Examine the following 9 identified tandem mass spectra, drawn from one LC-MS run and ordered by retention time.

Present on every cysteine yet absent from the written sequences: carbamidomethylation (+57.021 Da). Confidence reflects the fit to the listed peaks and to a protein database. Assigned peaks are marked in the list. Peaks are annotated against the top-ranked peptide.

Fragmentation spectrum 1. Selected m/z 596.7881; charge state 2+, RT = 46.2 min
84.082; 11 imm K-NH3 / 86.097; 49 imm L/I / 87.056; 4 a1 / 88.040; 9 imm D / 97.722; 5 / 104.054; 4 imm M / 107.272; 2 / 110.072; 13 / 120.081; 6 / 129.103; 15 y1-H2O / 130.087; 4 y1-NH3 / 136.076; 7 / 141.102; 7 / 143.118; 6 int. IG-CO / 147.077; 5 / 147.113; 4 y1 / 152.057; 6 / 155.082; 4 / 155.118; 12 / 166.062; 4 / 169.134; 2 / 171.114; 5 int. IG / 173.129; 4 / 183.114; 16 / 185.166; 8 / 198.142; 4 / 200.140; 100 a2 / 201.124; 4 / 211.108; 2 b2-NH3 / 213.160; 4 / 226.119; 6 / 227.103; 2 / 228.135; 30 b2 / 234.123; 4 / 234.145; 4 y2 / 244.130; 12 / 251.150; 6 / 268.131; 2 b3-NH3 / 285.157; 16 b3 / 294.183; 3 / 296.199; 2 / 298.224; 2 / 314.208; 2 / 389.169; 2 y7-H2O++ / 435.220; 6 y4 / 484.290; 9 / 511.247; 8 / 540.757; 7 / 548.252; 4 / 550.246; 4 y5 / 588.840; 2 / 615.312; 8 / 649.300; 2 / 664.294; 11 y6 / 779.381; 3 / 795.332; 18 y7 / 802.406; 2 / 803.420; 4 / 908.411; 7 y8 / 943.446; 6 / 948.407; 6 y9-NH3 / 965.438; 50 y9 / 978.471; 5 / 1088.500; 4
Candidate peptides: {"NIGLMNDNSSK": "confident, 99%"}
Explained intensity: 63%; Bond coverage: 8 of 10; Protein match: Fascin (NEMVEDRAFT_v1g182068, A7RUD3); Location: 8-18; Termini: one end was not made by the enzyme

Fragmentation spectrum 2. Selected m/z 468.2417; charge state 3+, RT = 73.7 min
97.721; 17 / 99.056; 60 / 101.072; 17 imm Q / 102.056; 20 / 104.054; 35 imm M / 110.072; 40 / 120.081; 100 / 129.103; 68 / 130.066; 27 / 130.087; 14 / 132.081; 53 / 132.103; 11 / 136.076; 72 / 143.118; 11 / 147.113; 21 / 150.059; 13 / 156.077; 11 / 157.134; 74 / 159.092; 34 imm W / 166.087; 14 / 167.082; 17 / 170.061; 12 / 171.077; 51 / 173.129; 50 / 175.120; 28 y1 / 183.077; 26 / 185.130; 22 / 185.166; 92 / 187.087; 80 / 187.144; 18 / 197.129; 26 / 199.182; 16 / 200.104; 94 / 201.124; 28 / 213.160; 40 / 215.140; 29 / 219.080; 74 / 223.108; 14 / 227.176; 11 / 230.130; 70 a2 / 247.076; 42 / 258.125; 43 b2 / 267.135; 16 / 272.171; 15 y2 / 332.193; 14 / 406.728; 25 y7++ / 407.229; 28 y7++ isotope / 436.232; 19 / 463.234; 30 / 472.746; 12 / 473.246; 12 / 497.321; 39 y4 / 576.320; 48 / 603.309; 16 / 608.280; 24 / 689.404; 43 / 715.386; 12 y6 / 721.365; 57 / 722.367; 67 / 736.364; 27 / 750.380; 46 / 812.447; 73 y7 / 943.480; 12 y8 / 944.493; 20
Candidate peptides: {"AWAQMPSMPKPR as its M+3 isotope": "probable, 90%"}
Explained intensity: 19%; Bond coverage: 7 of 11; Protein match: Uncharacterized protein (NEMVEDRAFT_v1g231809, A7RHG1); Location: 38-49

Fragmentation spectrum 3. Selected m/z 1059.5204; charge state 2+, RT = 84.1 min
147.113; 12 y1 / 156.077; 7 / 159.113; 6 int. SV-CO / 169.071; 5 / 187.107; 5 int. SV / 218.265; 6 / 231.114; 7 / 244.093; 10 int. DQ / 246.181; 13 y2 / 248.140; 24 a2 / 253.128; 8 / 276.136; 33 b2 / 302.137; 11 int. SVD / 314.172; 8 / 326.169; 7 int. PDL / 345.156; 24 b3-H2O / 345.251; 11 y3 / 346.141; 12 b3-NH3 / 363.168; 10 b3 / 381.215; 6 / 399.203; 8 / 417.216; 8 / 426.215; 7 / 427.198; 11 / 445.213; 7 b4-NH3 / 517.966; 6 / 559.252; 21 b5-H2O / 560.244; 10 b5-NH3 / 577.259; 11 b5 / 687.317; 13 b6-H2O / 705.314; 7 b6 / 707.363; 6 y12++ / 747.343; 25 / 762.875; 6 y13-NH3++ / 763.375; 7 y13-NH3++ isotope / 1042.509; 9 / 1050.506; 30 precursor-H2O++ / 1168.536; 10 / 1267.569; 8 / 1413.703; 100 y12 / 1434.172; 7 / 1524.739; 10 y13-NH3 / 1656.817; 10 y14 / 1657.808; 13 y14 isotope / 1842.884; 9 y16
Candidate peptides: {"QFSVDQPDLNYHEEAVVK": "probable, 90%"}
Explained intensity: 75%; Bond coverage: 8 of 17; Protein match: Glycosyl hydrolase family 13 catalytic domain-containing protein (NEMVEDRAFT_v1g122234, A7SL23); Location: 120-137; Termini: one end was not made by the enzyme

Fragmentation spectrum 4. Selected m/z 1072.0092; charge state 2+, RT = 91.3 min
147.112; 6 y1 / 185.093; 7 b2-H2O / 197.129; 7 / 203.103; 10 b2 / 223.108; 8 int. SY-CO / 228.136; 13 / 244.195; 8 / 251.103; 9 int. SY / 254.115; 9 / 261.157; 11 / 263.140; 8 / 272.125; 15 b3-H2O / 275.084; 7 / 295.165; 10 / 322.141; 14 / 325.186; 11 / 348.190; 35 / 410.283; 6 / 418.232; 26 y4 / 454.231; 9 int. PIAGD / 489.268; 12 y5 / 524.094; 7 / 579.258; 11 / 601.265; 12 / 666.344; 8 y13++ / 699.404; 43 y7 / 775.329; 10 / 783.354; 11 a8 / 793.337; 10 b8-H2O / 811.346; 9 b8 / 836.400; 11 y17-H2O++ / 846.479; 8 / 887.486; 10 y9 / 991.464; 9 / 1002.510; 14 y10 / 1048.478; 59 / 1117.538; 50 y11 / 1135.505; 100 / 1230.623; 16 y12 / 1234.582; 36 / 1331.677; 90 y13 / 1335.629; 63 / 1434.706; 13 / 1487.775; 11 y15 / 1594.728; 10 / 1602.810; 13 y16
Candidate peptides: {"TTSYSDGVTIDDTSPIAGDVK as its M+1 isotope": "probable, 90%"}
Explained intensity: 46%; Bond coverage: 12 of 20; Protein match: Fibronectin type-III domain-containing protein (NEMVEDRAFT_v1g242265, A7S1W3); Location: 4179-4199

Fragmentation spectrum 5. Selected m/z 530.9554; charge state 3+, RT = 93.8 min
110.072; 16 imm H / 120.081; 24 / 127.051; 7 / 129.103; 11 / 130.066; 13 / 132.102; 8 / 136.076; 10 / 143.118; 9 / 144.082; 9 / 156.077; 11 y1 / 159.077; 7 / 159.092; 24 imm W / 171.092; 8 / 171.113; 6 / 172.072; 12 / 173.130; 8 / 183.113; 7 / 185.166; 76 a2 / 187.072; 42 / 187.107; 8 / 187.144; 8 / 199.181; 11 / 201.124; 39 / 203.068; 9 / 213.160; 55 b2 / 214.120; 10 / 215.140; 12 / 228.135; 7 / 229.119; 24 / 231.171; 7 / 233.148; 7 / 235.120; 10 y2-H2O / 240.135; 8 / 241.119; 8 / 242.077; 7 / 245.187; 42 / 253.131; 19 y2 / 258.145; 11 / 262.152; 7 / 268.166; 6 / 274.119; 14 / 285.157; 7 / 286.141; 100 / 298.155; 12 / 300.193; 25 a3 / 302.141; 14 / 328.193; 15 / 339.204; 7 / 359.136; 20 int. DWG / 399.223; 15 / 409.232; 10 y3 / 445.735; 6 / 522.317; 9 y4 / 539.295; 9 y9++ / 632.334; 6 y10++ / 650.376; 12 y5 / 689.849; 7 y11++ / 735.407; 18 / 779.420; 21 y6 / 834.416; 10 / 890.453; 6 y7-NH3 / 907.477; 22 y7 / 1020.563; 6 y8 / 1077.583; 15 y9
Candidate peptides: {"VLDWGLQEQLRPH": "confident, 99%"}
Explained intensity: 38%; Bond coverage: 11 of 12; Protein match: Inositol-3-phosphate synthase (NEMVEDRAFT_v1g229609, A7S7W6); Location: 153-165; Termini: one end was not made by the enzyme

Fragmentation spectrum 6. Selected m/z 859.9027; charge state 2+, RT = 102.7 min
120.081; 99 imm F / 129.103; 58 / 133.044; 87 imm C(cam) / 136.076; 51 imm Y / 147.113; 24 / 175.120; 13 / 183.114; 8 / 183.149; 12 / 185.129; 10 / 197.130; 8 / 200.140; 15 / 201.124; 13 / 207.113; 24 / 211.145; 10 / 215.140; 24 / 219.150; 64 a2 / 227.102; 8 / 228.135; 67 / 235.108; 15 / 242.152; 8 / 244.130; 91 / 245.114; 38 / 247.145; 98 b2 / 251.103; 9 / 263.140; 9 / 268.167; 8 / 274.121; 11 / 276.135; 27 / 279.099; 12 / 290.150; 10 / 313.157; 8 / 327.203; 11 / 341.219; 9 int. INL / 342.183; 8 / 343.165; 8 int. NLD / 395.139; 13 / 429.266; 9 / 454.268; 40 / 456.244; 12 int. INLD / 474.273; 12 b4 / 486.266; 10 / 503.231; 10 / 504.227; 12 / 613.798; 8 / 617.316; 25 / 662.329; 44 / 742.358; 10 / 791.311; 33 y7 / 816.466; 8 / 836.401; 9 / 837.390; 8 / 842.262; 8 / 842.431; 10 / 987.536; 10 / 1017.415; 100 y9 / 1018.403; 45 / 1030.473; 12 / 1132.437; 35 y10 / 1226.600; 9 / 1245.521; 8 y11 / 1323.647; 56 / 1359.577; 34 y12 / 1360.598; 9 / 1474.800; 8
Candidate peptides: {"VFINLDPEGPHTCGY": "probable, 90%"}
Explained intensity: 41%; Bond coverage: 6 of 14; Protein match: Complex I-13kD-A (NEMVEDRAFT_v1g90763, A7RRE7); Location: 70-84; Termini: one end was not made by the enzyme

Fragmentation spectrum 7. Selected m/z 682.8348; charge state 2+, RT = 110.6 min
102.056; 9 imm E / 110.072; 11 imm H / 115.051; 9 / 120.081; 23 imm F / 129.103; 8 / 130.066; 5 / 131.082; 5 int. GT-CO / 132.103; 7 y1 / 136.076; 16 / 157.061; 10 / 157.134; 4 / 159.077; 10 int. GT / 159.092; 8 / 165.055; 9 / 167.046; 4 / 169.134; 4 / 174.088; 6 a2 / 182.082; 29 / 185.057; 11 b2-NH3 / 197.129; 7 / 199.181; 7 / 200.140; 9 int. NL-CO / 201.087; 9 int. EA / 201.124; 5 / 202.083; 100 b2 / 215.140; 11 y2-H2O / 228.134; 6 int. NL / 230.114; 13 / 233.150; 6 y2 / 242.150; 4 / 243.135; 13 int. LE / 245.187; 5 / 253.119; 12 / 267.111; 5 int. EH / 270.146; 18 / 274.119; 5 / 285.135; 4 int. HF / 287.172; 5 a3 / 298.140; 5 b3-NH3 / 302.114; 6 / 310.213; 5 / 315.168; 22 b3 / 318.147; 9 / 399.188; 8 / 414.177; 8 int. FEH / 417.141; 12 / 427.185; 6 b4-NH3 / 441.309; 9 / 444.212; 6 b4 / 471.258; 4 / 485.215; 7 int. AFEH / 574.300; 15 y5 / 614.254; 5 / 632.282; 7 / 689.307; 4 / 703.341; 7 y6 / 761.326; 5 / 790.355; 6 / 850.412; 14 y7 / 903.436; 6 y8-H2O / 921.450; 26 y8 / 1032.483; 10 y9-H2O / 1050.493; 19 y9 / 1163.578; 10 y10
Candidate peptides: {"SNLEAFEHFGTL": "confident, 99%"}
Explained intensity: 61%; Bond coverage: 8 of 11; Protein match: cystathionine gamma-lyase (NEMVEDRAFT_v1g184363, A7S143); Location: 7-18; Termini: one end was not made by the enzyme

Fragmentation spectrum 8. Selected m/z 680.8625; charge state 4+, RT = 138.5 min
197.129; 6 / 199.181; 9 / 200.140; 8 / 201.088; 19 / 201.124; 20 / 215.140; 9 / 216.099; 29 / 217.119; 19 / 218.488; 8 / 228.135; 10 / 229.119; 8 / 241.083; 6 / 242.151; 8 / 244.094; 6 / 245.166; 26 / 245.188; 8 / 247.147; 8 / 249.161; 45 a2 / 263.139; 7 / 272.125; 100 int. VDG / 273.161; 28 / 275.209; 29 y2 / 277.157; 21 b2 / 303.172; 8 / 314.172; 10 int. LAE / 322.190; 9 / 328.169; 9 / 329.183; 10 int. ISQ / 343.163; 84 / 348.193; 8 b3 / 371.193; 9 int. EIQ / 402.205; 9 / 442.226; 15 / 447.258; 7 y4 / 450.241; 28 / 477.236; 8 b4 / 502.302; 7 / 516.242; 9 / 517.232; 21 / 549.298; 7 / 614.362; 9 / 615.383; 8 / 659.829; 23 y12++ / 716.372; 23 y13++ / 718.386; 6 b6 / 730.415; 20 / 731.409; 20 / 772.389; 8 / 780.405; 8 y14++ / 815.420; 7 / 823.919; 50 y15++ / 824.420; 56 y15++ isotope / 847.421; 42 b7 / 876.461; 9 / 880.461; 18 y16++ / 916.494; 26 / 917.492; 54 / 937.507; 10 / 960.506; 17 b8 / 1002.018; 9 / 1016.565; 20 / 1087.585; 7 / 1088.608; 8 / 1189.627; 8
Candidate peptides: {"YLAEIQELISQLEAEEAKVDGDKK as its M+1 isotope": "confident, 99%"}
Explained intensity: 42%; Bond coverage: 12 of 23; Protein match: Uncharacterized protein (NEMVEDRAFT_v1g217462, A7STY6); Location: 700-723

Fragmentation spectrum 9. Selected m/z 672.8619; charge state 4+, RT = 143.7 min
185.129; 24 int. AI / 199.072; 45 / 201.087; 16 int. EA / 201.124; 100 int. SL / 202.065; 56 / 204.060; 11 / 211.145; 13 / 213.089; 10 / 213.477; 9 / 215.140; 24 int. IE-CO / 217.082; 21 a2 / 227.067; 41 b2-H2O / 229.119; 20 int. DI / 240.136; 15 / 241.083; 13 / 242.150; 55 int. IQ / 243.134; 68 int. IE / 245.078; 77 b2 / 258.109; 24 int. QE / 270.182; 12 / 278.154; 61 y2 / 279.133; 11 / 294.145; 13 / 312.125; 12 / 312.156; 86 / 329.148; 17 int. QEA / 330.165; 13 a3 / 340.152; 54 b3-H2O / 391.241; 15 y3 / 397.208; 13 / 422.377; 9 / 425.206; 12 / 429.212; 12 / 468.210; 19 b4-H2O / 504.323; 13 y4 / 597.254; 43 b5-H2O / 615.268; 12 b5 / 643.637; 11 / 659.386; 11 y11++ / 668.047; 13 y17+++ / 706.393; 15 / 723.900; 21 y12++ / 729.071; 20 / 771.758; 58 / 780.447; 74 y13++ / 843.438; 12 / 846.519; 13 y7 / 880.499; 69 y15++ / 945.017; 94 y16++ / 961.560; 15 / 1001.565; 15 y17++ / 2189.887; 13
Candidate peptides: {"EDIQEAIESLLEEKVDKVDLIMK as its M+1 isotope": "confident, 99%"}
Explained intensity: 67%; Bond coverage: 12 of 22; Protein match: RRM domain-containing protein (NEMVEDRAFT_v1g119483, A7SIF0); Location: 122-144

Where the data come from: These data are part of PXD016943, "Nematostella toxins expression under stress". This sample is of Nematostella vectensis origin. The sample: material: whole polyps (3 females pooled); strain: North Carolina population; treatment: control (20 °C, normal conditions). Digestion enzyme: trypsin. Instrument: Q Exactive (fragmentation by HCD).